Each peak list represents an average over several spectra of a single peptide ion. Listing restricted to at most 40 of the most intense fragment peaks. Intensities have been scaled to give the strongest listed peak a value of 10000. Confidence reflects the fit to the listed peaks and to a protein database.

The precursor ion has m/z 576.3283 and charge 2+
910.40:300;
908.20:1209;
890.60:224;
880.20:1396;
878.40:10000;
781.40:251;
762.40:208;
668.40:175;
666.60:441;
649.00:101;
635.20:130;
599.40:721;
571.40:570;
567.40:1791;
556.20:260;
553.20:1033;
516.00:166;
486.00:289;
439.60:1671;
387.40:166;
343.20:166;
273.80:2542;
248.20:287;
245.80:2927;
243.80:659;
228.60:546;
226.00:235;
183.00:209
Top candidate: C[+57.0215]LPDIPLVPK
Chance of being right: 0.99
Residues whose order the peaks leave open: C1-L2, P6-V8, P9-K10
Ions assigned:
226.00 → y2-H2O+
243.80 → y2+
245.80 → a2+
273.80 → b2+
439.60 → y8++
486.00 → b4+
553.20 → y5+
567.40 → p-H2O++
781.40 → y7+
878.40 → y8+
880.20 → a8+
908.20 → b8+

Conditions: In terms of species, the sample is from Danio rerio. The fragments were produced by CID. Fragment tolerance: 0.5 m/z.